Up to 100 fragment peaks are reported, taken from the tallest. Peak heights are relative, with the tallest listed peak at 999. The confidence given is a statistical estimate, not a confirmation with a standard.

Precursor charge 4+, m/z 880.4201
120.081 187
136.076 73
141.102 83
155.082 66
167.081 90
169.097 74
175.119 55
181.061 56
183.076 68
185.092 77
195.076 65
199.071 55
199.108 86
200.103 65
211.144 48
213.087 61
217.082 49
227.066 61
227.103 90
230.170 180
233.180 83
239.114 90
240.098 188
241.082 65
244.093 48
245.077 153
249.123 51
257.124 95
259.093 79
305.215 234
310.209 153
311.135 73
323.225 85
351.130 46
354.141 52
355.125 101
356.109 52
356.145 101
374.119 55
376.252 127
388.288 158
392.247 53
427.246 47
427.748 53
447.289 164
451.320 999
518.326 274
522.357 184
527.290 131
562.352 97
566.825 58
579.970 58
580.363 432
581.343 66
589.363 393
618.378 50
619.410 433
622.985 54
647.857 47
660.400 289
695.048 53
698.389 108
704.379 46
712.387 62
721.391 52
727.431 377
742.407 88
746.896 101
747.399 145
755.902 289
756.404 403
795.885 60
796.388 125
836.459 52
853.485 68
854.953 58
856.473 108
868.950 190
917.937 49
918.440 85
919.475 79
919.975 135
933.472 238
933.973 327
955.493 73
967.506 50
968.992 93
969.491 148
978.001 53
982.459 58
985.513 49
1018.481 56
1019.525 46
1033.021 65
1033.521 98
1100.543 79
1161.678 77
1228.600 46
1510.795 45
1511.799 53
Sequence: (tmtpro)-SFGTRPLSSGFS(ph)PEEAQQQDEEFEK(tmtpro), 0.80 / (tmtpro)-SFGTRPLS(ph)SGFSPEEAQQQDEEFEK(tmtpro), 0.20
The peaks do not settle the modification site.
From protein: 182 kDa tankyrase-1-binding protein (TNKS1BP1, Q9C0C2) | Location: 976-1000 | Observed mass: 3517.651 Da
Labelled peaks for the leading candidate: 120.08 Imm-F; 305.22 tag ion; 356.11 internal-DEE-H2O; 356.15 internal-PEE; 374.12 internal-DEE; 392.25 b1; 427.25 b5^2+; 451.32 y1; 562.35 y2-H2O; 566.83 b8-H2O^2+; 580.36 y2; 647.86 b10^2+; 712.39 b11-H2O^2+; 721.39 b11^2+; 727.43 y3; 755.90 b12-H3PO4^2+; 756.40 b12-H3PO4^2+ iso1; 795.89 b12-H2O^2+; 836.46 b5-NH3; 853.49 b5; 856.47 y4; 868.95 b14-H3PO4^2+; 917.94 b14^2+; 918.44 b14^2+ iso1; 933.47 b15-H3PO4^2+; 933.97 b15-H3PO4^2+ iso1; 967.51 y5-H2O; 968.99 b16-H3PO4^2+; 969.49 b16-H3PO4^2+ iso1; 982.46 b15^2+; 985.51 y5; 1033.02 b17-H3PO4^2+; 1033.52 b17-H3PO4^2+ iso1; 1100.54 y6; 1228.60 y7; 1510.80 b12-H3PO4; 1511.80 b12-H3PO4 iso1

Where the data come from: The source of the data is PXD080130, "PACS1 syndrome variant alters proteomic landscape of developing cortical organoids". The sample was sourced from Homo sapiens. Sample details: material: cortical organoids. The peptides come from proteins digested with trypsin. How were the spectra acquired? On Orbitrap Fusion Lumos, using HCD.